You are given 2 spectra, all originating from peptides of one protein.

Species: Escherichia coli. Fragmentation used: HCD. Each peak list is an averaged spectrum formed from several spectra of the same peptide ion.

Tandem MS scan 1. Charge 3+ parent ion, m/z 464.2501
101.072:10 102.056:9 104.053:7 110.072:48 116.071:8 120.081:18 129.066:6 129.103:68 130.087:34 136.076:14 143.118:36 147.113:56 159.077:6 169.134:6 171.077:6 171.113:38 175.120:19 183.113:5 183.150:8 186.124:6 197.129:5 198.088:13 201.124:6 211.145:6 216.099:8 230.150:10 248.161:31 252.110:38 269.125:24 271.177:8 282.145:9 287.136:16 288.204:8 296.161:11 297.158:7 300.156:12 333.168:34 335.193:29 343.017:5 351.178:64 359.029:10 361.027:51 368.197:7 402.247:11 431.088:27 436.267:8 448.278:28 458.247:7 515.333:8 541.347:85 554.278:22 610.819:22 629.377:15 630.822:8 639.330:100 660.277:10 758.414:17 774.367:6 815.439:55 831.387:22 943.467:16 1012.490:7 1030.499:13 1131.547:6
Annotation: 639.330 -> y11^2+; 129.103 -> y1-H2O; 147.113 -> y1; 171.113 -> b2; 143.118 -> a2; 130.087 -> y1-NH3; 248.161 -> y2; 335.193 -> y3; 448.278 -> y4; 554.278 -> y9^2+; 610.819 -> y10^2+; 943.467 -> b8; 230.150 -> y2-H2O; 101.072 -> imm(Q); 102.056 -> imm(E); 116.071 -> y2-NH3^2+; 630.822 -> y11-NH3^2+; 458.247 -> parent-H2O^3+; 104.053 -> imm(M)
Candidate: LGLMREQDISTK [confident]

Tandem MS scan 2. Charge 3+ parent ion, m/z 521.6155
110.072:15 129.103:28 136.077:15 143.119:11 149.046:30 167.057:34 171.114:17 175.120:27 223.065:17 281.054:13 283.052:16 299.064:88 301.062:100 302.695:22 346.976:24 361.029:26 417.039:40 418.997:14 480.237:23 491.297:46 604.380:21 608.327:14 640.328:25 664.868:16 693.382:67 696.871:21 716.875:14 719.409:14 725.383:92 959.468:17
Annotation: 725.383 -> y12^2+; 693.382 -> y12-CH4SO^2+; 491.297 -> y4; 175.120 -> y1; 640.328 -> y10^2+; 480.237 -> b8^2+; 302.695 -> y5^2+; 604.380 -> y5; 696.871 -> y11^2+; 171.114 -> b2; 959.468 -> b8; 664.868 -> y11-CH4SO^2+; 716.875 -> y12-NH3^2+; 608.327 -> y10-CH4SO^2+; 719.409 -> y6; 143.119 -> a2
Candidate: LGLM(ox)REQDISTKR [confident]

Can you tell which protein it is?
Uracil phosphoribosyltransferase (upp, P0A8F0).

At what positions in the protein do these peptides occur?
LGLMREQDISTK (15-26), LGLMREQDISTKR (15-27).

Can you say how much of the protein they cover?
covered=13; length=208 residues; coverage=6%